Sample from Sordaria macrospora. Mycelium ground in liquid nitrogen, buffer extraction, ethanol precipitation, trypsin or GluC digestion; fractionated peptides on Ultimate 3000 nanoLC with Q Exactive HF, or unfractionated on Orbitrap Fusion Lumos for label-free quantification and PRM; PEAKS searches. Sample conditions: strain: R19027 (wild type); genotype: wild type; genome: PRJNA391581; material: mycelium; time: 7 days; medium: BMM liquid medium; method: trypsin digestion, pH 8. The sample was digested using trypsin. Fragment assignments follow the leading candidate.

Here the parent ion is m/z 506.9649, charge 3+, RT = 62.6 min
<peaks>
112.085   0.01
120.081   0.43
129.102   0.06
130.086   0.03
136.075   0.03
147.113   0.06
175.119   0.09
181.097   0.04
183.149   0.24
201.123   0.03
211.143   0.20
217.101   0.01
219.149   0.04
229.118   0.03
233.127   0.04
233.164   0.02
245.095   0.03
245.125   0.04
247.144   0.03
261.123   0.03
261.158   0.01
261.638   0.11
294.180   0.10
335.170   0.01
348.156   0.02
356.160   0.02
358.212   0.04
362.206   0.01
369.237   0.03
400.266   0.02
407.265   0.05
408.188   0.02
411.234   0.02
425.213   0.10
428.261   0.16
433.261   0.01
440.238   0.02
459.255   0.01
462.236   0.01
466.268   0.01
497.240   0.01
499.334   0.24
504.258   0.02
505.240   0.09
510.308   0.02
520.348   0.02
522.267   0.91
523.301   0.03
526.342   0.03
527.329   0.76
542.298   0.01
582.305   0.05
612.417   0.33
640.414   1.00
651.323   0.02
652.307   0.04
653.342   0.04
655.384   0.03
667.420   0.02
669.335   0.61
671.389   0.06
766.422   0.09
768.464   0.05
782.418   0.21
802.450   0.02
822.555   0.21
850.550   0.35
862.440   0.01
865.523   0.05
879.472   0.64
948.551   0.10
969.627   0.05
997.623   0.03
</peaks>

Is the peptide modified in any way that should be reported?
None.

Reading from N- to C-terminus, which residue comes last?
R, that is, arginine.

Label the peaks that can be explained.
b(6)	640.41
y(4)	522.27
b(5)	527.33
y(7)	879.47
y(5)	669.34
b(2)-NH3++	120.08
b(8)	850.55
a(6)	612.42
a(5)	499.33
LP-CO internal	183.15
a(8)	822.56
y(6)	782.42
LP internal	211.14
b(4)	428.26
y(4)++	261.64
y(3)	425.21
y(4)-NH3	505.24
y(1)	175.12
a(9)	969.63
PY-CO internal	233.13
y(5)-NH3	652.31
PLF internal	358.21
y(2)-NH3	245.13
b(9)	997.62
PY internal	261.12
Imm-Y	136.08
b(7)++	369.24
VT internal	201.12
y(7)++	440.24
a(4)	400.27
y(5)-H2O	651.32
y(4)-H2O	504.26
y(3)-NH3	408.19
LF-CO internal	233.16
b(5)-NH3	510.31
b(4)-NH3	411.23
PYS internal	348.16
y(5)++	335.17
Imm-R-NH3	112.09
LF internal	261.16
y(7)-NH3	862.44

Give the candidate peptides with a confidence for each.
RVTAVLPLFPYSR (confidence 99%)

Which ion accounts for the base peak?
What appears at m/z 640.414 is b(6), namely the first 6 residues (RVTAVL), charge 1+.